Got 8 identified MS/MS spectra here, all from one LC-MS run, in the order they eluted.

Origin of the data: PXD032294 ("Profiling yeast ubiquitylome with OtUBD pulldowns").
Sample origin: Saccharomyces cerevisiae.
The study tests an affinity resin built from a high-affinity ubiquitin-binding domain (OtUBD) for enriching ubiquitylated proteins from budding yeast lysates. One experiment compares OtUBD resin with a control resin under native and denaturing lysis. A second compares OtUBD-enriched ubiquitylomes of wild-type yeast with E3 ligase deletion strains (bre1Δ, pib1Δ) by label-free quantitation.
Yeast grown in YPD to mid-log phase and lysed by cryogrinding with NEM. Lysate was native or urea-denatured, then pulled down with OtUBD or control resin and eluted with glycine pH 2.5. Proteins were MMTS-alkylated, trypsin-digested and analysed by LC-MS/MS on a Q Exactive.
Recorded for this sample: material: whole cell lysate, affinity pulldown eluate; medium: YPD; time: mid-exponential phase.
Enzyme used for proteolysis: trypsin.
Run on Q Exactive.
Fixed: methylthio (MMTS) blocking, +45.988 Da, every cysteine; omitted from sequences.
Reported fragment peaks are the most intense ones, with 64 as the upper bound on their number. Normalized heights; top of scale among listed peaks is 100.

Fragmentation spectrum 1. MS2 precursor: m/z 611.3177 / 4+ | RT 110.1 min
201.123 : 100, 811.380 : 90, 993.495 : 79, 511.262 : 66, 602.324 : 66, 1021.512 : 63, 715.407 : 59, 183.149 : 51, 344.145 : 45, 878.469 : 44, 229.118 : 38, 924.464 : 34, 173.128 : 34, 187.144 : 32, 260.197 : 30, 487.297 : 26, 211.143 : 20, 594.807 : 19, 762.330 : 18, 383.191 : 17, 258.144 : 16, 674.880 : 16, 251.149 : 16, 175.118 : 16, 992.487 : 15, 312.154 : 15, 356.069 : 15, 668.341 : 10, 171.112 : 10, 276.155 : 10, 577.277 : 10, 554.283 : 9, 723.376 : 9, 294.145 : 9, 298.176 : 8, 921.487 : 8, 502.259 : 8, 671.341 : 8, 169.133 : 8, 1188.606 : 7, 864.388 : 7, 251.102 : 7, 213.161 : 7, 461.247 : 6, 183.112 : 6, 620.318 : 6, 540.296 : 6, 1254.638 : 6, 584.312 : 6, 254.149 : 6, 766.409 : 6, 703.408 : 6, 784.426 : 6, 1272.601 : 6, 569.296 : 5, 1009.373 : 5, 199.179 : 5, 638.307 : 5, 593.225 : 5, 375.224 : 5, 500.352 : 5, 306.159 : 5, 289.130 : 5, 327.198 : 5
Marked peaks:
m/z 276.155: y2 +EK
m/z 620.318: y5 +KSE
m/z 864.388: y7 +ED
m/z 992.487: y8 +K
m/z 1188.606: y10 +PV
m/z 594.807: y10++
m/z 668.341: y11++ +F
m/z 171.112: b2 +GI
m/z 584.312: b5 +LHY
m/z 671.341: b6 +S
m/z 784.426: b7 +L
m/z 921.487: b8 +H
m/z 461.247: b8++
m/z 554.283: b9++ +W
m/z 1254.638: b10 +F
m/z 258.144: y2-H2O
m/z 602.324: y5-H2O
m/z 766.409: b7-H2O
ID: GILHYSLHWFPVKEDKSEEK (confidence 99%)
Formula: C114H168N28O32
Source protein: Tricalbin-3 (TCB3, Q03640)
Precursor neutral mass: 2441.242 Da
Residues the ladder does not order: G1-I2, L3-Y5, P11-V12, E14-D15, K16-E18, E19-K20

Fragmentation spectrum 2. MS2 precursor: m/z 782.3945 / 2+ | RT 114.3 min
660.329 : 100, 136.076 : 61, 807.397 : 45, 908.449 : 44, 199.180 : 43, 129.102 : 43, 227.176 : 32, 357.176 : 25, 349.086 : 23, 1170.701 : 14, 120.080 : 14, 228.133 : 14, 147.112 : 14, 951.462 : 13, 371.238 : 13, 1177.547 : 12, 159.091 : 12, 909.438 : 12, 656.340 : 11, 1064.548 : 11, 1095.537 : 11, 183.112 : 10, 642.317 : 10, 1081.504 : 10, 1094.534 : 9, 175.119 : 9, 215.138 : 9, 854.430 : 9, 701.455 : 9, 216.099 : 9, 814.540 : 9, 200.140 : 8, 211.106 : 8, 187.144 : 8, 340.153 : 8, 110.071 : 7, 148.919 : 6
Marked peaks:
m/z 147.112: y1 +K
m/z 660.329: y7
m/z 807.397: y8 +F
m/z 908.449: y9 +T
m/z 1094.534: y10 +W
m/z 227.176: b2 +IL
m/z 656.340: b5 +ENW
m/z 129.102: y1-H2O
m/z 642.317: y7-H2O
m/z 199.180: a2
m/z 216.099: ASG internal
m/z 357.176: LEN internal
m/z 120.080: F immonium
m/z 159.091: W immonium
m/z 1095.537: y10 13C
ID: ILENWTFPSNASGK (confidence 90%)
Formula: C71H106N18O22
Source protein: Vacuolar amino acid transporter 3 (AVT3, P36062)
Precursor neutral mass: 1562.774 Da
Residues the ladder does not order: E3-N4, P8-G13

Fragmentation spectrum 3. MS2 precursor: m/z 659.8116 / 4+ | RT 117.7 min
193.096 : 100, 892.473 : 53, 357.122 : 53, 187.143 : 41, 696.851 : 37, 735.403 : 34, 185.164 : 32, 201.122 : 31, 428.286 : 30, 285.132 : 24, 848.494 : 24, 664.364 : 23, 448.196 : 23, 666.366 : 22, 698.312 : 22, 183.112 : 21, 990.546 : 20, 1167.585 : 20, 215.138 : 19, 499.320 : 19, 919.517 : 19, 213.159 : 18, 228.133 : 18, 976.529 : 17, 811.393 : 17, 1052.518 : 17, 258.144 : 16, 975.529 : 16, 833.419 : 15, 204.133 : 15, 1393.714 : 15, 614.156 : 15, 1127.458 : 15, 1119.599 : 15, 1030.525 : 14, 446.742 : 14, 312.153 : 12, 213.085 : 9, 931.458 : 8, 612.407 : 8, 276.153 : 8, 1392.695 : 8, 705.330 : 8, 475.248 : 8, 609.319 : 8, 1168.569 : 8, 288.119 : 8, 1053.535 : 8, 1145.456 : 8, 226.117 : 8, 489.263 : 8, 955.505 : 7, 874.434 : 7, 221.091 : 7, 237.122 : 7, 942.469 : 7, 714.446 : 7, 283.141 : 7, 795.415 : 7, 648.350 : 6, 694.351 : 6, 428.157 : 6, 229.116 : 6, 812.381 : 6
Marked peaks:
m/z 276.153: y2 +EK
m/z 489.263: y4 +NV
m/z 931.458: y7 +QQW
m/z 1030.525: y8 +V
m/z 1167.585: y9 +H
m/z 1392.695: y11 +PQ
m/z 696.851: y11++
m/z 221.091: b2 +GY
m/z 1145.456: b10
m/z 258.144: y2-H2O
m/z 1127.458: b10-H2O
m/z 193.096: a2
m/z 448.196: YFH internal
ID: GYYFHFAGDSVPQHVQQWNVEK (confidence 90%)
Formula: C123H166N32O34
Source protein: Cell division control protein 73 (CDC73, Q06697)
Precursor neutral mass: 2635.217 Da
Residues the ladder does not order: G1-Y2, Y3-S10, P12-Q13, Q16-W18, N19-V20, E21-K22

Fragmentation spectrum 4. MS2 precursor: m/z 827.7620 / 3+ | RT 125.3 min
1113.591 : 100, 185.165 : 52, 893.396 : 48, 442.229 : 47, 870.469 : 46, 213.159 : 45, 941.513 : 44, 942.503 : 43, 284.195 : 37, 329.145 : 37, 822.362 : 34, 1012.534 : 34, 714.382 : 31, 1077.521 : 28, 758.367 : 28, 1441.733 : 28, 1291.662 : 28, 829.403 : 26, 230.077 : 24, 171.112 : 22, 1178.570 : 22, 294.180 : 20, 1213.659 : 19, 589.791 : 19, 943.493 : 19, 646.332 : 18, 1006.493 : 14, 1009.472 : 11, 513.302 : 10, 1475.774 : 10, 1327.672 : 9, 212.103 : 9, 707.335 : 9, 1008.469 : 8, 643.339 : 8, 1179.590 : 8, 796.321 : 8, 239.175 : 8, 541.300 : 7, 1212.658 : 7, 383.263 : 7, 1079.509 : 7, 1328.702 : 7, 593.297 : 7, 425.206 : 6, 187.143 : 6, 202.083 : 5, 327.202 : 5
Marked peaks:
m/z 593.297: y5
m/z 707.335: y6 +N
m/z 822.362: y7 +D
m/z 893.396: y8 +A
m/z 1006.493: y9 +I
m/z 1077.521: y10 +A
m/z 171.112: b2 +VA
m/z 284.195: b3 +I
m/z 383.263: b4 +V
m/z 1178.570: b11
m/z 589.791: b11++
m/z 1291.662: b12 +L
m/z 646.332: b12++
m/z 1475.774: b14 +LA
m/z 758.367: y7-CH4SO
m/z 829.403: y8-CH4SO
m/z 643.339: y12-H2O++
ID: VAIVQDTQHADLLAIADNEGM(ox)IK (confidence 99%)
Formula: C106H177N29O37S
Source protein: Pre-mRNA-splicing factor RSE1 (RSE1, Q04693)
Precursor neutral mass: 2480.264 Da
Residues the ladder does not order: V1-A2, Q5-D11, E19-K23

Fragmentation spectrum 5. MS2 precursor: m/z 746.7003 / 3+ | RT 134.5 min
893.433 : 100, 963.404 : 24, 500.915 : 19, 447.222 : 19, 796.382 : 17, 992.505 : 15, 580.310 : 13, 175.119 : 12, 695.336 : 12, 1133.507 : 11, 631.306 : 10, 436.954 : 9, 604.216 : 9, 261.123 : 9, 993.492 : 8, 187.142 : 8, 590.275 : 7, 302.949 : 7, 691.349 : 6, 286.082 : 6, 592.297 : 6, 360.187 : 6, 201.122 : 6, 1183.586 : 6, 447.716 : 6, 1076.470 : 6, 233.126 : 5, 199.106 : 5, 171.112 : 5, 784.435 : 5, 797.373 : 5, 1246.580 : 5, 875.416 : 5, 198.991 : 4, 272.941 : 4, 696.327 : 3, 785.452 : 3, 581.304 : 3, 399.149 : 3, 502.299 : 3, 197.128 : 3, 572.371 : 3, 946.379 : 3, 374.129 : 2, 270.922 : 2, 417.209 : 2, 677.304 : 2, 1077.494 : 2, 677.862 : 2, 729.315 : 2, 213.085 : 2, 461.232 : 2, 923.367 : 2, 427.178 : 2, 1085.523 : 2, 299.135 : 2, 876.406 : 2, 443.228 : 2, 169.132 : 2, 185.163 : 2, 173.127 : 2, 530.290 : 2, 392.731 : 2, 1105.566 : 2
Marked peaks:
m/z 175.119: y1 +R
m/z 580.310: y4 +ELY
m/z 695.336: y5 +D
m/z 796.382: y6 +T
m/z 893.433: y7 +P
m/z 447.222: y7++
m/z 992.505: y8 +V
m/z 171.112: b2 +GI
m/z 530.290: b5 +PYV
m/z 1133.507: b11
m/z 1246.580: b12 +I
m/z 875.416: y7-H2O
m/z 876.406: y7-NH3
m/z 502.299: a5
m/z 169.132: VP-CO internal
m/z 173.127: VT-CO internal
m/z 197.128: VP internal
m/z 199.106: PT internal
m/z 201.122: VT internal
m/z 233.126: PY-CO internal
m/z 261.123: PY internal
m/z 374.129: SGND internal
ID: GIPYVTESGNDIVPTDELYR (confidence 90%)
Formula: C99H152N24O35
Source protein: U1 SNP1-associating protein 1 (USA1, Q03714)
Precursor neutral mass: 2237.079 Da
Residues the ladder does not order: G1-I2, P3-V5, T6-D11, E17-Y19

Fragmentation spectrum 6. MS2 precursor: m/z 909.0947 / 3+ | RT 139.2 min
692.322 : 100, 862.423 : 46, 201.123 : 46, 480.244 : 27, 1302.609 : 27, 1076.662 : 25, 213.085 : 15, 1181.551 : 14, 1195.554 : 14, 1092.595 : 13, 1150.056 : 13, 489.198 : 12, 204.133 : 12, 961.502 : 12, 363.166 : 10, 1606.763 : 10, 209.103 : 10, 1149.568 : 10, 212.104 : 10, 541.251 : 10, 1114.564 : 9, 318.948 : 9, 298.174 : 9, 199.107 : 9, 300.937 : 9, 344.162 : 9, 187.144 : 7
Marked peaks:
m/z 204.133: y2 +GK
m/z 480.244: y4 +FE
m/z 692.322: y6 +PD
m/z 862.423: y8 +GL
m/z 961.502: y9 +V
m/z 1302.609: y12 +PDE
m/z 1181.551: y21++
m/z 201.123: b2 +SI
m/z 199.107: PT internal
m/z 213.085: PD internal
m/z 298.174: PTV internal
m/z 489.198: PDFE internal
ID: SIYPTVYSLHDM(ox)PDEVGLPDFEGK (confidence 90%)
Formula: C123H181N27O41S
Source protein: SED5-binding protein 2 (SFB2, P53953)
Precursor neutral mass: 2724.262 Da
Residues the ladder does not order: S1-I2, P4-M12, P13-E15, G17-L18, P19-D20, F21-E22, G23-K24

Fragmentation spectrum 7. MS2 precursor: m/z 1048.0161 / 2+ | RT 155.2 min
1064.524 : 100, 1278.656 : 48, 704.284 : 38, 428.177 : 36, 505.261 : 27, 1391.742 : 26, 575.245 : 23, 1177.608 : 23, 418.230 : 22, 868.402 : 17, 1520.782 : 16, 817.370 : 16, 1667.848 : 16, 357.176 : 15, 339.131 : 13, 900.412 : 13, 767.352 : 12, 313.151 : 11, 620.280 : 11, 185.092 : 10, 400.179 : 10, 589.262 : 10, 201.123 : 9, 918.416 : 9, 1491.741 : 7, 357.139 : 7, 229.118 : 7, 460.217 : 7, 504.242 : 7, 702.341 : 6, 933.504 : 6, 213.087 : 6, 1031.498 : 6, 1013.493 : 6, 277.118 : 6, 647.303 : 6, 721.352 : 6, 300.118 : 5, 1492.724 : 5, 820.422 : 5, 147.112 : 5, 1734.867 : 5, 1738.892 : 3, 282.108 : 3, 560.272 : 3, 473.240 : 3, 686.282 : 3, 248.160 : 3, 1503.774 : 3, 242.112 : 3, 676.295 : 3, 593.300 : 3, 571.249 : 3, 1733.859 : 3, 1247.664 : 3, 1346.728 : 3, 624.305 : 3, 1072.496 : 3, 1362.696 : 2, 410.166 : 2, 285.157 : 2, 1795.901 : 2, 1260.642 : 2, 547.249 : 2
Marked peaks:
m/z 147.112: y1 +K
m/z 418.230: y4 +PSS
m/z 505.261: y5 +S
m/z 767.352: y7 +FD
m/z 868.402: y8 +T
m/z 1064.524: y10 +PV
m/z 1177.608: y11 +L
m/z 1278.656: y12 +T
m/z 1391.742: y13 +I
m/z 1520.782: y14 +E
m/z 1667.848: y15 +F
m/z 1738.892: y16 +A
m/z 1795.901: y17 +G
m/z 213.087: b2 +DP
m/z 300.118: b3 +S
m/z 357.139: b4 +G
m/z 428.177: b5 +A
m/z 575.245: b6 +F
m/z 704.284: b7 +E
m/z 817.370: b8 +I
m/z 918.416: b9 +T
m/z 1031.498: b10 +L
m/z 1260.642: y12-H2O
m/z 282.108: b3-H2O
m/z 339.131: b4-H2O
m/z 410.166: b5-H2O
m/z 686.282: b7-H2O
m/z 900.412: b9-H2O
m/z 1013.493: b10-H2O
m/z 185.092: a2
m/z 400.179: a5
m/z 547.249: a6
m/z 676.295: a7
m/z 201.123: VT internal
m/z 242.112: PSG internal
m/z 277.118: FE internal
m/z 313.151: PSGA internal
m/z 460.217: PSGAF internal
m/z 560.272: PVTFD internal
m/z 589.262: PSGAFE internal
m/z 647.303: PVTFDS internal
ID: DPSGAFEITLPVTFDSPSSK (confidence 99%)
Formula: C94H143N21O33
Source protein: Signal transduction protein MDG1 (MDG1, P53885)
Precursor neutral mass: 2094.018 Da
Residues the ladder does not order: D1-P2, P11-V12, F14-D15, P17-S19

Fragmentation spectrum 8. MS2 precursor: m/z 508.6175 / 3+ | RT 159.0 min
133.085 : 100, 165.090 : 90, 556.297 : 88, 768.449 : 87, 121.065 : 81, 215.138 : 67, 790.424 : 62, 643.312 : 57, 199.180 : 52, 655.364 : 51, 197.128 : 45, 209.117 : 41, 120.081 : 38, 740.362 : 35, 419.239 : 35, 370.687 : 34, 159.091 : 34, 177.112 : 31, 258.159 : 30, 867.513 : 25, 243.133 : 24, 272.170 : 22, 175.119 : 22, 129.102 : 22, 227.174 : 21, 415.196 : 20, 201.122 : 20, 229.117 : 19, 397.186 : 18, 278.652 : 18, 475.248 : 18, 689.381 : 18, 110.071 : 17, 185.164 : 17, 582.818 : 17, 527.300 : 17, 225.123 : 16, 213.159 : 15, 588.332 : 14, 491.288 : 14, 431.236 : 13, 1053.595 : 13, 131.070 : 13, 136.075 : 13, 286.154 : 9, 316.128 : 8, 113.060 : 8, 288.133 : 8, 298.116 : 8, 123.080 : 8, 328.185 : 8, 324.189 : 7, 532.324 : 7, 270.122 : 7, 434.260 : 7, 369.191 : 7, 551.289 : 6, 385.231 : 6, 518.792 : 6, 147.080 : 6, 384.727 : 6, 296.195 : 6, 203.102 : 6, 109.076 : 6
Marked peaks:
m/z 175.119: y1 +R
m/z 272.170: y2 +P
m/z 419.239: y3 +F
m/z 556.297: y4 +H
m/z 278.652: y4++
m/z 655.364: y5 +V
m/z 328.185: y5++
m/z 768.449: y6 +L
m/z 384.727: y6++
m/z 867.513: y7 +V
m/z 434.260: y7++
m/z 1053.595: y8 +W
m/z 527.300: y8++
m/z 243.133: b2 +EL
m/z 518.792: y8-NH3++
m/z 582.818: y9-H2O++
m/z 689.381: y11-NH3++
m/z 225.123: b2-H2O
m/z 324.189: b3-H2O
m/z 215.138: a2
m/z 397.186: VEW-H2O internal
m/z 415.196: VEW internal
m/z 110.071: H immonium
m/z 120.081: F immonium
m/z 159.091: W immonium
ID: ELVEWVLVHFPR (confidence 99%)
Formula: C74H110N18O17
Source protein: NAD(+) kinase (UTR1, P21373)
Precursor neutral mass: 1522.831 Da
Residues the ladder does not order: E1-L2, V3-E4